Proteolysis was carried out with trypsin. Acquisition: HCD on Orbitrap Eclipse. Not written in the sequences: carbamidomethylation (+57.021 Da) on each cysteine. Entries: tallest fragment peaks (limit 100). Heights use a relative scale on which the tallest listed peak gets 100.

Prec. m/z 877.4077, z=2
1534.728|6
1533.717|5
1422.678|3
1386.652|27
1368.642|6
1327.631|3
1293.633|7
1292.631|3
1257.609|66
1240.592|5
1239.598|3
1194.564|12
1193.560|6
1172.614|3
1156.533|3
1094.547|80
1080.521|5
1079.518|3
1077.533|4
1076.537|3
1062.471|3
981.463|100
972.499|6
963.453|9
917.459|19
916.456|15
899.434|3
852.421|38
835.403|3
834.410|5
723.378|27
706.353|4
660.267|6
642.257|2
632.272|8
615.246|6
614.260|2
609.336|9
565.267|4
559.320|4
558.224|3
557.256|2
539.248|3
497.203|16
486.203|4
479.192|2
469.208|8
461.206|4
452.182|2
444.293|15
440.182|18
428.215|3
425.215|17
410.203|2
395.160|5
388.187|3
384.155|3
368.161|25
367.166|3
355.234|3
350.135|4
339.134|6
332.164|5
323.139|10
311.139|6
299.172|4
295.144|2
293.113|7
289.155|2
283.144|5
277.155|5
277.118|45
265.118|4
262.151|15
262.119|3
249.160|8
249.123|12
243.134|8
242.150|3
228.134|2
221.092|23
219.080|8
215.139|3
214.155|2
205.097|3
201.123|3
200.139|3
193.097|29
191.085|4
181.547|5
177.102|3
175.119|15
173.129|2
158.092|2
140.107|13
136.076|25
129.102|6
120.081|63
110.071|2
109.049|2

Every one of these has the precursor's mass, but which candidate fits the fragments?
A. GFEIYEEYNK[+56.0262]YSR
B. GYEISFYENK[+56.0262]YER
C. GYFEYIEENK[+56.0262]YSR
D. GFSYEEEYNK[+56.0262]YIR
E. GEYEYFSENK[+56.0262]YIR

Answer: C
Matches (b and y ions) = 6 for A, 4 for B, 15 for C, 2 for D and 2 for E.

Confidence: 0.90
Peak annotations: 120.081: immonium F, 136.076: immonium Y, 158.092: y_1-NH3, 175.119: y_1, 193.097: a_2, 215.139: internal IE-CO, 221.092: b_2, 243.134: internal IE, 249.123: internal FE-CO, 249.160: internal YI-CO, 262.151: y_2, 265.118: internal EY-CO, 277.118: internal FE, 277.155: internal YI, 283.144: internal YF-CO, 293.113: internal EY, 299.172: internal NK[+56.0262], 311.139: internal YF, 368.161: b_3, 410.203: internal ENK[+56.0262]-H2O, 425.215: y_3, 428.215: internal ENK[+56.0262], 440.182: internal YFE, 469.208: a_4, 479.192: b_4-H2O, 497.203: b_4, 557.256: internal EENK[+56.0262], 609.336: y_4, 632.272: a_5, 642.257: b_5-H2O, 660.267: b_5, 706.353: y_5-NH3, 723.378: y_5, 834.410: y_6-H2O, 852.421: y_6, 963.453: y_7-H2O, 981.463: y_7, 1076.537: y_8-H2O, 1077.533: y_8-H2O isotope, 1094.547: y_8, 1239.598: y_9-H2O, 1240.592: y_9-NH3, 1257.609: y_9, 1368.642: y_10-H2O, 1386.652: y_10, 1533.717: y_11, 1534.728: y_11 isotope